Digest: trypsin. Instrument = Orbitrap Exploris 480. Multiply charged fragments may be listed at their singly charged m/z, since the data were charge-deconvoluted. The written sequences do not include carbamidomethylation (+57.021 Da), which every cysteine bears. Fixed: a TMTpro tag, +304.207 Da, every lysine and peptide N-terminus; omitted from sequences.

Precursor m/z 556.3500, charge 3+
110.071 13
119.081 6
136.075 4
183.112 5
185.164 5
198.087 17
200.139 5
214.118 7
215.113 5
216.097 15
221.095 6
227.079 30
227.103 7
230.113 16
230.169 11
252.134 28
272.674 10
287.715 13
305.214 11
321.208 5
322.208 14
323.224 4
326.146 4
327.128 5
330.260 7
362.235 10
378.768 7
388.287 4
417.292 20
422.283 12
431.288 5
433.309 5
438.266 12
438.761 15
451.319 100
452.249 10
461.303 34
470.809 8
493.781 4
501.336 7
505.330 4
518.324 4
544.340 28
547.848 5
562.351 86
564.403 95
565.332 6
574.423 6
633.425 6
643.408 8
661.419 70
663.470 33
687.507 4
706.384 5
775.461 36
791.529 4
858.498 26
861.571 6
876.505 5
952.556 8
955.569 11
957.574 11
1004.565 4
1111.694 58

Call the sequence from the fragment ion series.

The 3+ precursor at m/z 556.3500 corresponds to a neutral mass of 1666.028 Da.

y series, reading in from the C-terminus, initial value water plus a proton (19.018):
y1 451.319: +432.301 = K(+304.21)
y2 564.403: +113.084 = L/I
y3 663.470: +99.067 = V
y4 791.529: +128.059 = Q
Spacing between the final y ion and MH+: 875.51 = an unresolved gap

In the b series, reading runs from the N-terminus and begins at a proton (1.007):
b1 362.235: +361.228 = G with the terminal +304.21
b2 461.303: +99.068 = V
b3 562.351: +101.048 = T
b4 661.419: +99.068 = V
b5 775.461: +114.042 = N
b6 876.505: +101.044 = T
b7 1004.565: +128.060 = Q
(MH+ - H2O) less the final b ion: 644.46 = an unresolved gap

The matching sequence is GVTVNTQVIK, which has a calculated mass of 1666.027 Da. The ladders do not distinguish L from I.

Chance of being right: 99%
Identified fragments: 198.087 = int(NT-H2O); 214.118 = int(VN); 216.097 = int(NT); 230.113 = int(TQ); 305.214 = tag ion; 362.235 = b1; 433.309 = a2; 451.319 = y1; 461.303 = b2; 544.340 = b3-H2O; 562.351 = b3; 564.403 = y2; 633.425 = a4; 643.408 = b4-H2O; 661.419 = b4; 663.470 = y3; 775.461 = b5; 791.529 = y4; 858.498 = b6-H2O; 876.505 = b6; 1004.565 = b7